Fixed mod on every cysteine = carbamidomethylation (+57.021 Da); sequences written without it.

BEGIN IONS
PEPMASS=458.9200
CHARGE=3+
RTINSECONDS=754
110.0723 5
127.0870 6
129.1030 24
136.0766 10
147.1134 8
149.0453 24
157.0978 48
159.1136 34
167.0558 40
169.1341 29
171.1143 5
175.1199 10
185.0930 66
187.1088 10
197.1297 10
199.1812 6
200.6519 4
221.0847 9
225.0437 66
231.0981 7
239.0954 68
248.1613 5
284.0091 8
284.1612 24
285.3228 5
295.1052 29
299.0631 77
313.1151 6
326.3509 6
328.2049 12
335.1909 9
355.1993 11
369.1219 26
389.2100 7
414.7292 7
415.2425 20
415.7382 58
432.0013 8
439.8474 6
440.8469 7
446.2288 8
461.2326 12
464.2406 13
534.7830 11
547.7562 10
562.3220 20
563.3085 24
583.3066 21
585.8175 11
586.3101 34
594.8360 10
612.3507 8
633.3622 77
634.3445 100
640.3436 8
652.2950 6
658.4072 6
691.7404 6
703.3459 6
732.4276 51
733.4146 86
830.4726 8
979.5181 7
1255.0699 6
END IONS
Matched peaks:
147.1134 y1
248.1613 y2
335.1909 y3
562.3220 y5
633.3622 y6
732.4276 y7
415.2425 y8(2+)
157.0978 b1
446.2288 y4-NH3
129.1030 a1
Best match: [Carbamyl]-ISSKSPVAVQSTK (0.90)
Chemical formula: C58H103N17O21
Theoretical neutral mass: 1373.7514 Da
Mass error: -9.6 ppm
Share of listed intensity explained: 20%
Bonds covered: 8 of 12
Protein match: Delta(3,5)-Delta(2,4)-dienoyl-CoA isomerase, mitochondrial (ECH1, Q13011)
Species: Homo sapiens

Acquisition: The sample was obtained from Homo sapiens. Which fragmentation method? HCD.